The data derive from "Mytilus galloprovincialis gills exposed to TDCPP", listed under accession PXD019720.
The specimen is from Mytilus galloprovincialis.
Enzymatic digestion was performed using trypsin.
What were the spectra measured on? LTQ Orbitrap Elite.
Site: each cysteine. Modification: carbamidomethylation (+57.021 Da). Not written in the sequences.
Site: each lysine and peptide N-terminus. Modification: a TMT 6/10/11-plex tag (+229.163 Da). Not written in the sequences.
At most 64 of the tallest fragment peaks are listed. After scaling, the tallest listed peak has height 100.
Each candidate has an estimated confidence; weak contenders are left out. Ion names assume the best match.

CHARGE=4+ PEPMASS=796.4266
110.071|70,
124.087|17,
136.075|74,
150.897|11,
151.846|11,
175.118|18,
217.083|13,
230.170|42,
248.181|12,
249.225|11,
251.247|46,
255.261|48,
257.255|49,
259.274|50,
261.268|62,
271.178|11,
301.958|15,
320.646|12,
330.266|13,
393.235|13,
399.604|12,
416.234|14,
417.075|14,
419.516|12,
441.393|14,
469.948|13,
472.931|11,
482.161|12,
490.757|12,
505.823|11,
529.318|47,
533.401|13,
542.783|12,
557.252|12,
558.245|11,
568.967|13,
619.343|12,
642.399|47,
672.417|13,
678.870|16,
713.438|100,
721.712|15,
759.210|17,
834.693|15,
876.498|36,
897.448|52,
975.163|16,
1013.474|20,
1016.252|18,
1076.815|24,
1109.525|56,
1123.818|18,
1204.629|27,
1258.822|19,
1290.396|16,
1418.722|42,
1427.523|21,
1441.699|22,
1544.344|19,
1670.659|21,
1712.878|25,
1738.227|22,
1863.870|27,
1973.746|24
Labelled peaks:
  175.118 y1
  897.448 y7
  1109.525 y9
  1418.722 y12
  416.234 b2
  529.318 b3
  642.399 b4
  713.438 b5
  876.498 b6
  1204.629 b10
  271.178 y2-NH3
  110.071 immonium H
  136.075 immonium Y
  230.170 cleaved tag
Possible sequences:
  DALLAYVGGDHIPGRPVIPDYMSVELR, probability 0.90
Modifications: only the fixed ones | Chemical formula: C141[13C]4H229N36[15N]O41S | Calculated mass: 3181.6797 Da | Intensity explained: 40% | Organism: Mytilus galloprovincialis | Precursor neutral mass: 3181.677 Da